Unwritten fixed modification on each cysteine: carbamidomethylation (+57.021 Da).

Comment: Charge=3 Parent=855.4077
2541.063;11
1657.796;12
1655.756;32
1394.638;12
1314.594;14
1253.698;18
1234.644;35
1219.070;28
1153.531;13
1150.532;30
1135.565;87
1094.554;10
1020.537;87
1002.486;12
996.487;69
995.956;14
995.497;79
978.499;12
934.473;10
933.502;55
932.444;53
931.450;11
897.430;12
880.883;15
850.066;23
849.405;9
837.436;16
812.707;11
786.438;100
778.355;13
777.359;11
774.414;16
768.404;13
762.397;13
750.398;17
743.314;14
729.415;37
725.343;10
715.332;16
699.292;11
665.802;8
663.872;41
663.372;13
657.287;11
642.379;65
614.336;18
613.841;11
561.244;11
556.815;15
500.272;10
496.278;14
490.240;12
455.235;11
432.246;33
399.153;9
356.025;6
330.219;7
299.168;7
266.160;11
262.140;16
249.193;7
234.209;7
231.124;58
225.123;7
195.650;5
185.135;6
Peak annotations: 262.140 (y2), 266.160 (b2), 432.246 (y4), 455.235 (b7++), 490.240 (b8-NH3++), 496.278 (int(PLGLD)), 642.379 (y6), 657.287 (b11-NH3++), 665.802 (b11++), 715.332 (b12++), 729.415 (y7), 786.438 (y8), 812.707 (y22+++), 849.405 (p-H2O+++), 880.883 (b15-H2O++), 933.502 (y9), 996.487 (b8), 1020.537 (y10), 1135.565 (y11), 1153.531 (b10-NH3), 1234.644 (y12), 1655.756 (y16)
Plausible peptides:
- KHTEYLHSSSCVDSFGSPLGLDK (99%)
Elemental formula: C111H170N30O38S | Mass error: -0.0 ppm | Backbone bonds with an ion: 13 of 22 | Protein match: Zinc finger protein 644 (ZNF644, Q9H582) | Protein's organism: Homo sapiens | Neutral mass: 2563.201 Da

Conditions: Sample: Homo sapiens. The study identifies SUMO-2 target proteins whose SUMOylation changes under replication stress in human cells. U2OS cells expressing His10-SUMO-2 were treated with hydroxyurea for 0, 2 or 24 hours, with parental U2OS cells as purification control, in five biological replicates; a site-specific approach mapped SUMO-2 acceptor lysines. His10-SUMO-2 conjugates purified in one step under denaturing conditions, digested, and analysed by label-free LC-MS/MS on a Q Exactive. Conditions of this sample: strain: U2OS; treatment: untreated; time: 0 h; extract: His10-SUMO-2 conjugate purification (denaturing). Peptides were produced with trypsin as the protease. Peptides were fragmented with HCD.